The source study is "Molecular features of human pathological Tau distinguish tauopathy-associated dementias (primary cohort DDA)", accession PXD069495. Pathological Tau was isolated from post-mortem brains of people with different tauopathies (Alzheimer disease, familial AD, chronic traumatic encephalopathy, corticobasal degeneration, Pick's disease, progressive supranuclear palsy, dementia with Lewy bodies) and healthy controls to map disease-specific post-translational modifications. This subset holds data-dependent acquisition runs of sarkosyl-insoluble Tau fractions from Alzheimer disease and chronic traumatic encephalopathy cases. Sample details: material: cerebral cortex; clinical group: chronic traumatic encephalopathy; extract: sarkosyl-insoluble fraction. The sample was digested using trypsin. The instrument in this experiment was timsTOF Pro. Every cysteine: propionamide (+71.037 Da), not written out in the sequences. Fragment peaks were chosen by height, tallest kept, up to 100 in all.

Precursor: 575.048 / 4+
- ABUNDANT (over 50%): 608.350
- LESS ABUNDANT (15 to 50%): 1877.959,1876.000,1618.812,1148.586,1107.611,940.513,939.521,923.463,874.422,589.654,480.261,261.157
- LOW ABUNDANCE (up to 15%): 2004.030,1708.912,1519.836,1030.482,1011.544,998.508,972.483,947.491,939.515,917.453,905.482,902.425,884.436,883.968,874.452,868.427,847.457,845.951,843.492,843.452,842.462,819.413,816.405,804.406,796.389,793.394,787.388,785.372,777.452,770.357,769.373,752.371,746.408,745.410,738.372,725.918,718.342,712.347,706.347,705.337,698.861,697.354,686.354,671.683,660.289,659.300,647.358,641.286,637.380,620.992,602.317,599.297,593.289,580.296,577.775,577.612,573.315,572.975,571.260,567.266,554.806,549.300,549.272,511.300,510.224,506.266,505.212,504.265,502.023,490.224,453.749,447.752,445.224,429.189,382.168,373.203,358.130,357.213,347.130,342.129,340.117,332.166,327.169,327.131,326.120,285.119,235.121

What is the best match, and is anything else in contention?
STSQQGEESKKPAPPHPHLNK, probability 99%

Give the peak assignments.
y5 = 608.350; y17-H2O = 1876.000; y10 = 1107.611; y2 = 261.157; y7 = 842.462; y18-H2O = 2004.030; y4 = 511.300; y8 = 939.515; y15 = 1708.912; y6^2 = 373.203; y17^2 = 947.491; y18^4 = 506.266; y16-H2O^2 = 874.452; y6 = 745.410; y15-H2O^2 = 845.951; y18^2 = 1011.544; y13^2 = 725.918; y3-NH3 = 357.213